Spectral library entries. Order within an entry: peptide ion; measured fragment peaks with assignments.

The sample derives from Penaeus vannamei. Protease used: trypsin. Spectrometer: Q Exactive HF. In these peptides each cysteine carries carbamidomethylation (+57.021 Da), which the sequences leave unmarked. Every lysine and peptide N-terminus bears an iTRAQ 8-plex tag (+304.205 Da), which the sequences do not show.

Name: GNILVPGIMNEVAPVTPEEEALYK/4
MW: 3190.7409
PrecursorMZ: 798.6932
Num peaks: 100
102.055 3 immonium E
104.053 5 immonium M
110.072 4
129.102 3
136.076 15 immonium Y
141.092 4
143.101 7
145.099 9
147.110 4
155.082 9 internal-PG
157.097 4
159.091 6
163.111 4
169.098 5 internal-AP
169.134 10 internal-VP-CO
175.119 4
197.128 14 internal-VP
199.108 7 internal-TP
201.124 5 internal-VT
201.183 19
203.184 3
212.139 5
219.192 24
221.194 3
226.082 3 internal-NE-H2O
227.102 13 internal-PE
240.134 9
240.170 9
244.093 10 internal-NE
246.091 3 internal-MN
250.119 4
253.079 9
254.150 3 internal-VPG
259.092 6 internal-EE
268.165 14 internal-PGI
280.166 5 internal-PVT-H2O
287.171 3
295.183 4
298.176 17 internal-PVT
302.150 18
305.209 10
307.693 3 y2^2+
311.171 8
323.218 3
328.150 3 internal-TPE
343.160 6 internal-NEV
351.725 5
356.145 15 internal-PEE
369.215 5 internal-APVT
375.131 6 internal-MNE
396.193 3
399.205 5 internal-PGIM
401.258 3
414.202 3
418.292 5
450.321 3
451.316 50 y1
457.188 4
476.276 13 b2
485.188 13 internal-PEEE
513.249 9 internal-PGIMN
534.842 3
556.220 8
561.367 6 a3
586.232 3
589.360 28 b3
613.381 5
614.382 56 y2
625.260 6
641.844 7 y8^2+
642.287 22 internal-PGIMNE
653.313 3 internal-PVTPEE
657.271 3
669.305 4 internal-PEEEAL
674.452 3 a4
692.371 4 y9^2+
696.337 5
701.446 3
702.444 49 b4
721.904 11
724.330 3
727.465 17 y3
741.362 7
773.518 5 a5
782.350 3
790.430 6 y11^2+
795.374 3
800.513 7
801.513 100 b5
812.398 7
853.393 6
927.557 4
955.588 7 b7
1001.552 3
1022.624 5
1056.586 3 y6
1068.677 9 b8
1109.580 3
1199.719 3 b9
1282.682 12 y8
Assignment confidence: 99%

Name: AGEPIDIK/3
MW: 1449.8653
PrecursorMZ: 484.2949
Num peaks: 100
101.071 4
102.055 6 immonium E
110.071 19
128.107 4
129.066 3
129.102 4
130.065 4
130.119 3
136.075 15
139.086 7
141.093 11
143.101 13
143.110 4
145.099 19
145.110 6
147.110 9
149.116 4
153.107 14
155.081 3
156.077 5
156.102 5
157.096 12
158.080 16
158.107 4
159.091 7
159.104 18
160.087 22
160.116 7
161.110 7
162.094 7
163.097 14
163.111 13
173.128 8
174.628 6
175.119 15
183.113 4
183.149 17
188.110 4
188.147 3
200.128 3
201.124 10
201.182 36
203.183 11
205.190 6
211.144 3
212.102 4
215.119 5
217.136 3
219.192 35
221.194 11
223.200 5
231.150 3
233.132 3
249.127 4
253.078 9
274.685 10
275.695 3
288.202 7
293.694 4
303.194 5
305.208 20 cleaved tag
309.187 3
317.169 4
319.185 13
320.194 4
322.233 3
323.218 8
326.171 14 internal-PID
329.213 5
362.227 4
367.247 17
376.246 16 b1
404.276 4
418.294 25
433.266 12 b2
434.256 6
450.313 7
451.314 100 y1
468.273 5
517.363 12
534.316 9 a3
548.370 8
550.302 4
550.385 10
552.361 3
561.306 4
562.310 55 b3
564.399 14 y2
586.384 8
604.397 8
605.389 5
651.433 7
659.364 3 b4
663.382 7
675.426 4
679.425 15 y3
732.454 10
803.488 5
886.520 4
887.477 6 b6
Assignment confidence: 99%